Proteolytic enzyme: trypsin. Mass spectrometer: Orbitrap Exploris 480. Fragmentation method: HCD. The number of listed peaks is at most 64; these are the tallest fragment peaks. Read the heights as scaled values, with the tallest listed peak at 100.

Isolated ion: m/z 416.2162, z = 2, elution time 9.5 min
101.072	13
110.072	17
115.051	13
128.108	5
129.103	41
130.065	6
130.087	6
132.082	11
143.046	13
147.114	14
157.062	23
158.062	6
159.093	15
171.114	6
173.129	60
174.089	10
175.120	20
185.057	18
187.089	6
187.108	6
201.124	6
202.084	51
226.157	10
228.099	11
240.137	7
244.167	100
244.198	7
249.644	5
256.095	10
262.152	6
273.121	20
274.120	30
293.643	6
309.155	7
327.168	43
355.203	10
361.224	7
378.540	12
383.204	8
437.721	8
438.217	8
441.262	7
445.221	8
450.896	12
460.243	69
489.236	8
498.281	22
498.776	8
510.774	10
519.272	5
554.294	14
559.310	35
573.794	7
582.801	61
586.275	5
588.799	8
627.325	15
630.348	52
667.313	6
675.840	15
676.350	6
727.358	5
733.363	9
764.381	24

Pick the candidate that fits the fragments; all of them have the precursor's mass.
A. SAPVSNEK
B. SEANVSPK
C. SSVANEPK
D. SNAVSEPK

Candidate D. b and y ions with a match: 2 for A, 2 for B, 2 for C and 7 for D.

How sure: very high, 99%
Annotated peaks: 129.103 y(1)-H2O | 130.087 y(1)-NH3 | 147.114 y(1) | 174.089 a(2) | 185.057 b(2)-NH3 | 202.084 b(2) | 226.157 y(2)-H2O | 244.167 y(2) | 256.095 b(3)-NH3 | 273.121 b(3) | 355.203 y(3)-H2O | 460.243 y(4) | 559.310 y(5) | 630.348 y(6) | 667.313 b(7)-H2O